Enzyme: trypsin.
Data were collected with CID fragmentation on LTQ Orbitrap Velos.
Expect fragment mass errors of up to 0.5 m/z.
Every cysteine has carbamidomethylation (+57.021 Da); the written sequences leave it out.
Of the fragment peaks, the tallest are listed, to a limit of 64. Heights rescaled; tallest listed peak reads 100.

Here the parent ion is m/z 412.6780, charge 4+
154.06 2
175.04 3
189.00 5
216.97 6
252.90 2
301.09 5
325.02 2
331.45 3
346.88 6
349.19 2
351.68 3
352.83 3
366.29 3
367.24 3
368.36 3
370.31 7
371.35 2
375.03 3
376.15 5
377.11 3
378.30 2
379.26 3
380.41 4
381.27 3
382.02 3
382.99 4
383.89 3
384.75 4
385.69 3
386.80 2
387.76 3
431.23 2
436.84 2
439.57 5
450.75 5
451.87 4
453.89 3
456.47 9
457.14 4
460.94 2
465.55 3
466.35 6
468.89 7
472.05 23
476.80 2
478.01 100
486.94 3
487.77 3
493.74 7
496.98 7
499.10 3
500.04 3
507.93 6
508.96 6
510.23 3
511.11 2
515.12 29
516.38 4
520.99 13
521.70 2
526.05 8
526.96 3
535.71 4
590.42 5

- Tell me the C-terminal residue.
  The residue is arginine (R).

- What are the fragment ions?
  y1 +R at 175.04, y11^3+ at 478.01, y12^3+ +E at 520.99, y11-H2O^3+ at 472.05, y12-H2O^3+ at 515.12

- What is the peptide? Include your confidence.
  #1 SEDHENDEEM[Oxidation]IKR, probability 90%

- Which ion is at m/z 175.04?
  The peak at m/z 175.04 is assigned to y1, which represents the last residue (R), charge 1+.